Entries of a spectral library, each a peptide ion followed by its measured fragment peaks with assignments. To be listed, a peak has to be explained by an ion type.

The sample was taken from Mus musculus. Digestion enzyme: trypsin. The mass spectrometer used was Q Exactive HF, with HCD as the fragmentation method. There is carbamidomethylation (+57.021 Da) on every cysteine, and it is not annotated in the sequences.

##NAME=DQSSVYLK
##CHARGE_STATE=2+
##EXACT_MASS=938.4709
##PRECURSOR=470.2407
129.102   100 "y1-H2O+"
136.075   85 "imm Y"
147.112   80 "y1+"
130.086   53 "y1-NH3+"
423.259   42 "y3+"
260.196   42 "y2+"
696.391   42 "y6+"
244.092   33 "b2+"
227.065   25 "b2-NH3+"
256.128   24 "int(SSV-H2O)"
274.138   20 "int(SSV)"
437.204   16 "int(SSVY)"
609.356   15 "y5+"
226.081   15 "b2-H2O+"
$$$$
How sure: 0.99

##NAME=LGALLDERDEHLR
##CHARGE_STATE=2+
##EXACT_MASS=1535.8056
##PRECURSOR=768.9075
175.119   100 "y1+"
477.740   93 "y7++"
242.149   52 "b3+"
554.304   47 "y4+"
760.397   35 "precursor-NH3++"
983.515   35 "b9+"
425.262   31 "y3+"
171.112   26 "b2+"
759.901   22 "precursor-H2O++"
1112.562   22 "b10+"
1052.479   19 "y8-NH3+"
355.236   16 "b4+"
413.219   15 "y6++"
327.240   15 "a4+"
1362.692   14 "b12+"
1334.700   13 "a12+"
1165.549   13 "y9-NH3+"
669.330   13 "y5+"
$$$$
How sure: 0.99

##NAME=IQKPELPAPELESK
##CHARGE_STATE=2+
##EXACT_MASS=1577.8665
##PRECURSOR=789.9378
129.102   100 "y1-H2O+"
1209.634   66 "y11+"
870.455   47 "y8+"
242.149   41 "b2+"
702.368   32 "y6+"
225.123   15 "b2-NH3+"
340.186   15 "int(PEL)"
227.102   14 "int(PE)"
234.145   13 "y2+"
983.543   12 "y9+"
147.112   10 "y1+"
508.277   8 "int(PELPA)"
468.281   7 "int(KPEL)"
130.087   6 "y1-NH3+"
637.314   5 "int(PAPELE)"
476.273   5 "y4+"
$$$$
How sure: 0.99

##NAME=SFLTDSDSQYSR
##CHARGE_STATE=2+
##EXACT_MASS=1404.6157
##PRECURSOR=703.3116
207.112   100 "a2+"
1058.434   57 "y9+"
235.107   54 "b2+"
120.081   36 "imm F"
957.388   35 "y8+"
842.360   29 "y7+"
640.301   26 "y5+"
1171.519   23 "y10+"
175.118   14 "y1+"
136.075   10 "imm Y"
215.138   9 "int(LT)"
187.143   9 "int(LT-CO)"
755.327   9 "y6+"
348.191   8 "b3+"
262.150   7 "y2+"
425.212   6 "y3+"
197.128   5 "int(LT-H2O)"
1153.506   5 "y10-H2O+"
1040.424   4 "y9-H2O+"
553.271   4 "y4+"
$$$$
How sure: 0.99

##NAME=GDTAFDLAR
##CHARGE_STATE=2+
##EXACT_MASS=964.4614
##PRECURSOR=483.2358
621.333   100 "y5+"
175.118   59 "y1+"
359.239   59 "y3+"
474.266   50 "y4+"
692.370   43 "y6+"
120.081   42 "imm F"
256.091   38 "b3-H2O+"
145.097   23 "int(TA-CO)"
274.101   16 "b3+"
173.055   15 "b2+"
793.414   13 "y7+"
158.092   13 "y1-NH3+"
246.155   12 "y2+"
173.092   11 "int(TA)"
145.061   10 "a2+"
155.081   9 "int(TA-H2O)"
327.130   9 "b4-H2O+"
334.138   8 "int(AFD)"
376.188   7 "int(FDL)"
$$$$
How sure: 0.99